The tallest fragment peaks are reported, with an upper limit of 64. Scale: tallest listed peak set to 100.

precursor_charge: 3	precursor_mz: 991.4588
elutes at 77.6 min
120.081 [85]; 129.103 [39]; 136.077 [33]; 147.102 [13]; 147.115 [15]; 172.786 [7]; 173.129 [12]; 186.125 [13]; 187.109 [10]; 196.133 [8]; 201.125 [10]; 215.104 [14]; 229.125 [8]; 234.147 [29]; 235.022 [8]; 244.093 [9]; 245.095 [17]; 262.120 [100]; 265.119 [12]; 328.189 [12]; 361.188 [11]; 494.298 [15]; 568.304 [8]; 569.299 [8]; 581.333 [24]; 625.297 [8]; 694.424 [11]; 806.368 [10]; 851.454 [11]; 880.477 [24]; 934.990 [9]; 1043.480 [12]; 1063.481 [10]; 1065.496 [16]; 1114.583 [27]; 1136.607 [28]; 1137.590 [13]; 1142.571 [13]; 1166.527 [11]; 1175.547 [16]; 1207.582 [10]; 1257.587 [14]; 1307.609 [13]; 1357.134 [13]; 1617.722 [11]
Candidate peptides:
* FNVTYFVDDKQDDQDFDGEISFISK, probability 90%
Elemental formula: C134H190N30O47
Calculated monoisotopic mass: 2971.3400 Da
Explained intensity: 63%
Backbone bonds with an ion: 11 of 24
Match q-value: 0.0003
Species: Saccharomyces cerevisiae
Precursor neutral mass: 2971.355 Da
Assigned peaks:
120.081 [85] <immonium F>; 129.103 [39] <y1-H2O+>; 136.077 [33] <immonium Y>; 147.102 [13] <unassigned>; 147.115 [15] <y1+>; 172.786 [7] <unassigned>; 173.129 [12] <internal-VT-CO>; 186.125 [13] <unassigned>; 187.109 [10] <internal-VD-CO>; 196.133 [8] <unassigned>; 201.125 [10] <internal-VT>; 215.104 [14] <internal-VD>; 229.125 [8] <unassigned>; 234.147 [29] <y2+>; 235.022 [8] <unassigned>; 244.093 [9] <internal-QD>; 245.095 [17] <b2-NH3+>; 262.120 [100] <b2+>; 265.119 [12] <internal-TY>; 328.189 [12] <unassigned>; 361.188 [11] <b3+>; 494.298 [15] <y4+>; 568.304 [8] <unassigned>; 569.299 [8] <unassigned>; 581.333 [24] <y5+>; 625.297 [8] <b5+>; 694.424 [11] <y6+>; 806.368 [10] <unassigned>; 851.454 [11] <unassigned>; 880.477 [24] <y8+>; 934.990 [9] <unassigned>; 1043.480 [12] <unassigned>; 1063.481 [10] <unassigned>; 1065.496 [16] <unassigned>; 1114.583 [27] <unassigned>; 1136.607 [28] <unassigned>; 1137.590 [13] <unassigned>; 1142.571 [13] <y10+>; 1166.527 [11] <unassigned>; 1175.547 [16] <unassigned>; 1207.582 [10] <unassigned>; 1257.587 [14] <y11+>; 1307.609 [13] <unassigned>; 1357.134 [13] <unassigned>; 1617.722 [11] <unassigned>

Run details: Organism(s): Saccharomyces cerevisiae. The sample: material: mitochondria; genotype: fmp40 deletion; method: Orbitrap Exploris 480, DDA positive mode. Digest: trypsin. Peptide fragmentation: HCD.